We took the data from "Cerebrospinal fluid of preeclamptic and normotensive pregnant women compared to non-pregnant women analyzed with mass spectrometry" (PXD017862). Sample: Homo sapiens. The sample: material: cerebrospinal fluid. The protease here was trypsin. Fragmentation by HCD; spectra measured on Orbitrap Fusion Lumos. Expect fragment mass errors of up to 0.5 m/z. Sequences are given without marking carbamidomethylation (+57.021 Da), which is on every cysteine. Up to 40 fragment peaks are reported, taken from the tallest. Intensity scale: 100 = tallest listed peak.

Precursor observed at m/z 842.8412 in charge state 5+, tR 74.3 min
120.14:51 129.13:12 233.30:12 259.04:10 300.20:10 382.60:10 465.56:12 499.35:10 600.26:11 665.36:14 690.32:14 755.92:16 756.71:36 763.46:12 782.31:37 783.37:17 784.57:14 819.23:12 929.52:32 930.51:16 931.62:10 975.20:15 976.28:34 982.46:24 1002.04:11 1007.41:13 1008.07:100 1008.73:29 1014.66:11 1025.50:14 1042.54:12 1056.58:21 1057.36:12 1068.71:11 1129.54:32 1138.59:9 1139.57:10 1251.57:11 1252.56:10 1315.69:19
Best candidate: RTVAAPSVFIFPPSDEQLKSGTASVVCLLNNFYPREAK at M+1 (0.55); else RTVAAPSVFIFPPSDEQ[Deamidated]LKSGTASVVCLLNNFYPREAK (0.10); else RTVAAPSVFIFPPSDEQLKSGTASVVCLLN[Deamidated]NFYPREAK (0.10); else RTVAAPSVFIFPPSDEQLKSGTASVVCLLNN[Deamidated]FYPREAK (0.10)
Protein's organism: Homo sapiens
Observed mass: 4209.170 Da (M+1 peak)
Fragment assignments under the best match: 120.14 is imm. F; 782.31 is b_8; 929.52 is b_9; 1056.58 is y_28(3+) or b_30-H2O(3+); 783.37 is b_8 13C; 930.51 is b_9 13C; 975.20 is y_26(3+); 665.36 is b_7-H2O; 1025.50 is b_10-NH3; 1007.41 is y_8-NH3; 129.13 is a_1 or y_1-H2O; 465.56 is b_9(2+); 1042.54 is b_10 or b_19(2+); 763.46 is y_6; 600.26 is y_5; 1014.66 is a_10; 1251.57 is y_10; 1252.56 is y_10 13C; 499.35 is b_5; 1138.59 is y_9